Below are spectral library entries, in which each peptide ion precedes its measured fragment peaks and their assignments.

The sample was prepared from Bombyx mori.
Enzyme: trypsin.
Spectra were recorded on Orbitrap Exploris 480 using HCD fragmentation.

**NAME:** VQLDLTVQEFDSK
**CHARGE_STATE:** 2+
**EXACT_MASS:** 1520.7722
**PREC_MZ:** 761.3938
m/e	height	Ion
228.135	100	b2
1078.501	48
1294.655	39	y11
678.348	34
211.108	33	b2-17
953.461	29	y8
333.124	29
1181.572	26	y10
288.204	24
242.116	24
753.343	22	y6
892.421	21
852.411	21	y7
1262.620	21
496.241	19	y4
262.086	18
625.285	18	y5
234.145	17	y2
1066.542	17	y9
1191.582	16
777.396	15
364.151	14
736.316	14	y6-17
175.119	14
201.124	13
357.178	12	internal QLD
171.077	10
194.081	9
791.432	9
349.172	9	y3
461.206	9
200.140	8	a2
425.245	8
346.138	8
242.151	8
1030.523	8
744.382	8
229.144	7
221.128	7
535.271	7
664.308	7
197.129	7
330.167	7	internal DLT
229.119	7
341.221	7	b3
249.124	7
159.092	6
214.155	6
456.249	6	b4
1004.581	6
312.156	6	internal DLT-18
902.462	6
176.107	6
735.331	6	y6-18
919.491	6
1096.628	6
458.226	6	internal TVQE
258.110	5
702.858	5	y12-18(2+)
411.226	5
527.358	5
218.150	5
231.115	5
520.204	5	internal QEFD
340.152	5
296.199	5
607.261	5
329.182	5	internal TVQ
524.310	5
274.119	5
215.139	4
237.123	4
686.336	4
799.420	4
484.261	4
718.348	4
1047.540	4
342.202	4	internal LDL
418.212	4
554.288	4
1164.568	4
339.167	4
1405.710	3
660.345	3
1163.584	3
277.120	3
443.257	3
1061.507	3
333.177	3
234.093	3
1183.595	3
1160.656	3
1029.557	3
446.212	3
216.136	3	y2-18
225.126	3
605.296	3
457.259	3
1277.659	3
185.166	3
Assignment confidence: confident

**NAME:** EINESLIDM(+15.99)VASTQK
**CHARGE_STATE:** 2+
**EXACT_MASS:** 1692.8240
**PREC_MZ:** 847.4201
m/e	height	Ion
244.166	100
330.182	44
215.140	43	a2
262.119	40
895.418	37	y8
829.466	34
1131.549	34
1008.502	34	y9
244.095	30
463.254	27	y4
831.427	25	y8-64
534.293	24	y5
339.167	23	b3-18
358.177	22
175.120	22
944.509	22	y9-64
197.129	20
1208.617	19	y11
1144.619	19
226.155	18
1238.621	15
313.114	15	internal NES-18
1121.591	15	y10
819.433	15
1244.627	15
376.221	14	y3
988.523	13
644.385	13
1130.551	13
888.463	13
1057.603	13
668.338	13	b6-18
780.395	13	y7
1318.646	13	b12
887.465	13
357.180	13	b3
286.140	12
226.083	12
421.213	12
343.237	12
830.415	12
225.124	12	b2-18
426.199	12
555.243	11	b5-18
243.135	11	b2
1204.719	11
468.211	10	b4-18
817.432	10
816.426	10
258.146	10	y2-17
185.093	10
331.127	9	internal NES
1017.509	9
216.099	9
1074.508	9
633.350	9	y6
201.124	9
1317.658	8
573.257	8	b5
1451.720	8	y13
275.173	8	y2
486.225	8	b4
228.135	8
403.199	8
716.395	8	y7-64
229.119	7
245.093	7
211.145	7
1237.610	7
1337.669	7	y12
1151.588	7
873.484	7
193.097	7
1220.583	7
463.182	6
987.512	6
336.119	6
169.134	6
1273.669	6	y12-64
228.292	6
1387.703	6
376.160	6
945.498	6
537.232	6
301.151	6
993.445	6
249.159	5
244.198	5
645.277	5
659.337	5
159.092	5
710.371	5
1243.637	5
660.324	5	y12-18(2+)
257.161	5	y2-18
427.239	5
600.380	5
1150.572	5
1333.611	5
570.281	5
Assignment confidence: confident

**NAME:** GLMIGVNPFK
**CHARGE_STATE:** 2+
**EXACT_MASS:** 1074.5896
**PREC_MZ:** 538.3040
m/e	height	Ion
864.496	100
661.370	78	y6
185.165	74
143.118	63	a2
751.411	60
391.235	56	y3
213.160	48
217.137	44
774.453	43	y7
120.081	40	immonium F
201.124	34
551.296	34
136.076	30
171.113	29	b2
664.381	23
302.154	21	b3
147.113	20	y1
505.281	19	y4
905.497	18	y8
257.133	17
129.102	16	y1-18
175.119	16
245.130	14
647.352	12
963.556	12
130.087	11	y1-17
631.329	10
488.250	10	y4-17
294.183	10	y2
847.409	9
480.260	9
271.141	9	internal GVN
749.425	8
746.351	7
223.109	7
846.486	7
128.107	7
296.196	6
173.129	6
229.115	6
157.135	6
260.198	6
199.182	6
373.226	5	y3-18
487.269	5	y4-18
395.266	5
468.268	5
355.182	5
279.098	5
842.484	5
183.113	5
322.189	4
765.370	4
187.109	4
169.134	4
207.114	4
359.174	4	internal NPF
604.343	4	y5
251.104	4
844.407	4
183.150	4
162.092	4
159.093	4
158.093	4
185.131	4
146.061	4
515.259	3
961.529	3
379.211	3
197.127	3
328.187	3
384.224	3	internal IGVN
130.066	3
733.398	3
368.193	3	internal GVNP
451.230	3
362.183	3
197.093	3
282.183	3
324.183	3
215.139	3
660.384	3
211.145	3
600.382	3
143.104	3
232.142	3
862.427	3
187.144	3
550.303	3
757.425	3	y7-17
774.623	3
300.196	3
913.517	3
155.082	3
498.238	3
228.291	2
228.134	2
298.214	2
112.087	2
342.146	2
Assignment confidence: confident

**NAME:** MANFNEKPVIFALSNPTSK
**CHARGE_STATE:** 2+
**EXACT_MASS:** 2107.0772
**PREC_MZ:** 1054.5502
m/e	height	Ion
1273.720	100	y12
432.246	55	y4
633.325	30	y6
317.129	29	b3
1036.562	25
405.178	22
260.197	22
964.516	21	y9
519.263	20	internal FNEK
518.262	18
707.290	18	b6
1401.828	15	y13
546.290	15	y5
1057.551	15
1045.534	14	prec-18(2+)
817.450	14	y8
234.148	14	y2
1176.613	13
240.135	12	internal EK-18
262.121	12	internal NF
242.114	12
690.252	11	b6-17
436.203	11	a4
1676.868	11	b15
1530.851	11	y14
746.412	11	y7
430.303	10
1418.711	10
1077.595	10	y10
464.199	10	b4
1644.898	10	y15
235.094	10
1289.688	10
748.364	9
528.322	9	internal PVIFA
187.090	9
1531.833	9
175.119	9
578.239	9	b5
559.215	9
1144.593	8	b10
423.226	8
488.178	8
414.239	8	y4-18
244.093	8	internal NE
632.355	8
953.515	8	y17(2+)
870.479	8
203.085	8	b2
561.212	8	b5-17
847.439	8
1061.576	7
537.315	7
990.473	7
501.251	7
1031.503	7	b9
1677.849	6
258.145	6	internal EK
631.353	6
835.377	6	b7
536.310	6
1175.633	6
865.407	6
1037.517	6
1417.718	6
505.205	6	internal NFNE
641.409	6	internal PVIFAL
376.165	6	internal NFN
1255.723	5	y12-18
593.372	5
303.217	5
216.136	5	y2-18
268.131	5
1060.580	5	y10-17
1734.690	5
1475.780	5	b13
391.165	5	internal FNE
1362.697	5	b12
616.291	5	y6-17
842.488	5
355.164	5
681.857	5	b12(2+)
249.125	5
1291.662	5	b11
923.450	5
175.091	5	a2
310.215	5	internal PVI
533.225	5
728.435	5
747.393	5
1045.013	5
1177.632	5
867.845	5
989.015	5	y18(2+)
824.476	5
865.929	4
1627.907	4	y15-17
228.285	4
224.105	4
159.093	4
Assignment confidence: confident